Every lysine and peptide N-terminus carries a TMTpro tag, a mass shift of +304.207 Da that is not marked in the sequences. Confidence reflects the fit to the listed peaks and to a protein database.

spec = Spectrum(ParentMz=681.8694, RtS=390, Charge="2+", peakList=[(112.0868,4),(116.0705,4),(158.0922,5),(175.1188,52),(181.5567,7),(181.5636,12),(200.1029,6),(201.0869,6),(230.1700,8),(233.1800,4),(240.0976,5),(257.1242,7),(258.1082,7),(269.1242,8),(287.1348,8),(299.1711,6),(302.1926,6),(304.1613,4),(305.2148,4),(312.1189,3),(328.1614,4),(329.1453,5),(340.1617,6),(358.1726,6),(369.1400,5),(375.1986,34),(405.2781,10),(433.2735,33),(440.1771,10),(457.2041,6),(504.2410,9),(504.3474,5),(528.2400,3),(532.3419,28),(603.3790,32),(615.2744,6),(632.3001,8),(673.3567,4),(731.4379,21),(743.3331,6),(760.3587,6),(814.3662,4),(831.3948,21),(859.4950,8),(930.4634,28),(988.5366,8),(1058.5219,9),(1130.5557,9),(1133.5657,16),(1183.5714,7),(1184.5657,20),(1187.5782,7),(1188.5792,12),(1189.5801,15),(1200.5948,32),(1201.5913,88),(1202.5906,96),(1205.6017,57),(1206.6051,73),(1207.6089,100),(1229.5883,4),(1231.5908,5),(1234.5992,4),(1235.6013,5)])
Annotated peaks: 175.1188 (y1), 304.1613 (y2), 375.1986 (y3), 504.2410 (y4), 632.3001 (y5), 760.3587 (y6), 831.3948 (y7), 930.4634 (y8), 433.2735 (b1), 532.3419 (b2), 603.3790 (b3), 731.4379 (b4), 859.4950 (b5), 988.5366 (b6), 158.0922 (y1-NH3), 287.1348 (y2-NH3), 358.1726 (y3-NH3), 615.2744 (y5-NH3), 743.3331 (y6-NH3), 814.3662 (y7-NH3), 405.2781 (a1), 504.3474 (a2), 673.3567 (precursor-NH3++), 299.1711 (int(VAQ)), 328.1614 (int(AQQ)), 329.1453 (int(QEA)), 457.2041 (int(AQQE)), 112.0868 (R-NH3 immonium), 305.2148 (intact tag)
Call: QVAQQEAER (confidence 99%)
Monoisotopic mass: 1361.7224 Da
Error: +1.4 ppm
Intensity explained: 36%
Taxon: Homo sapiens
Residues the ladder does not order: none

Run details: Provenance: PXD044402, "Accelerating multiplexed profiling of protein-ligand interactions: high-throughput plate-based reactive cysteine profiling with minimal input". The sample originates from Homo sapiens. Digestion protease: trypsin. These are HCD spectra acquired on Orbitrap Eclipse.